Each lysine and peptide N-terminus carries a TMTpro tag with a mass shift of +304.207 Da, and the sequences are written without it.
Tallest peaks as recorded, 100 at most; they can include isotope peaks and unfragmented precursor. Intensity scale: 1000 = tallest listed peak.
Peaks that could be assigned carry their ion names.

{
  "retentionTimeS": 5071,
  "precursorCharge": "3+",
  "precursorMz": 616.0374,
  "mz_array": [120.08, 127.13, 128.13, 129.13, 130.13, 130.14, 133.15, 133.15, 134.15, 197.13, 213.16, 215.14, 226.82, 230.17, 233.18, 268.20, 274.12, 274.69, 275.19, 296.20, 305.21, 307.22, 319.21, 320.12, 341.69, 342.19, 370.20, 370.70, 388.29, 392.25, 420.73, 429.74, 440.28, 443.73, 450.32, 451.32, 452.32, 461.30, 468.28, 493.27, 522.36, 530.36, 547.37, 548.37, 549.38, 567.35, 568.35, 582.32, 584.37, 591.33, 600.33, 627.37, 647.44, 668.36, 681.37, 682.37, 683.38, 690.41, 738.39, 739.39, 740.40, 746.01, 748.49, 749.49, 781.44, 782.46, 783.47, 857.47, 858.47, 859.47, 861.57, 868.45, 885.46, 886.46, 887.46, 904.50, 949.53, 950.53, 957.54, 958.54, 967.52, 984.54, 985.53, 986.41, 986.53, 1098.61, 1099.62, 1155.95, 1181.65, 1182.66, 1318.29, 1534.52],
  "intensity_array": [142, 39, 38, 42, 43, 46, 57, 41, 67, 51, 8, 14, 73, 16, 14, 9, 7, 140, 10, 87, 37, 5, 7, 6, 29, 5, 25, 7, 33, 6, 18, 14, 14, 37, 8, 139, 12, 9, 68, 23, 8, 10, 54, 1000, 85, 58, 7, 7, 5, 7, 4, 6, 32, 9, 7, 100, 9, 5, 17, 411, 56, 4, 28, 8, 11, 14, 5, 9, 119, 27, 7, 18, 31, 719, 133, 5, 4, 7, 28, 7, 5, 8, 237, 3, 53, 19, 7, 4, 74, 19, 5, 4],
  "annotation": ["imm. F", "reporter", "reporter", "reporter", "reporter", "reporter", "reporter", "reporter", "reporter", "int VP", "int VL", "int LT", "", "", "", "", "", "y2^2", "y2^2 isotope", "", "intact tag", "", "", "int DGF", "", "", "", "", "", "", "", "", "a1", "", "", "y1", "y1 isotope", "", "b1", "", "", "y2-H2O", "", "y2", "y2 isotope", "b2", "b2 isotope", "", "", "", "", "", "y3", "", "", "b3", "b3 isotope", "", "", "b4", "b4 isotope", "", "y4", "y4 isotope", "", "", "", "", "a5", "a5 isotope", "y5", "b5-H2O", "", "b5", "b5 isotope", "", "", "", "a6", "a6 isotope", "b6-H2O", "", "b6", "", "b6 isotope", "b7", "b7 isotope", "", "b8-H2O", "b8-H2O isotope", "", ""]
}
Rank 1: YVDGFVLTVPK - 0.99
Modifications: only the fixed ones; Formula: C76[13C]14H142N14[15N]4O22; Precursor error: +0.4 ppm; Backbone bonds with an ion: 10 of 10; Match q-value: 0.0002; Source protein: RNA signal recognition particle (ybaA, Q6MH99); Protein's organism: Bdellovibrio bacteriovorus; Precursor neutral mass: 1845.090 Da; Order not shown by the fragments: none

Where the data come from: The sample was taken from Bdellovibrio bacteriovorus HD100. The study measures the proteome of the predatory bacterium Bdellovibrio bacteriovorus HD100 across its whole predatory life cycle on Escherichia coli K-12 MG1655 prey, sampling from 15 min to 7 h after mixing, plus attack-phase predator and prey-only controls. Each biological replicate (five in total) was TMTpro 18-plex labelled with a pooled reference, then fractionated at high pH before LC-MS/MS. Experimental condition: strain: HD100 and K-12 MG1655; material: cell pellet; genotype: wild type; medium: Ca/HEPES buffer. Digestion of the proteins employed trypsin. The mass spectrometer was Orbitrap Fusion Lumos.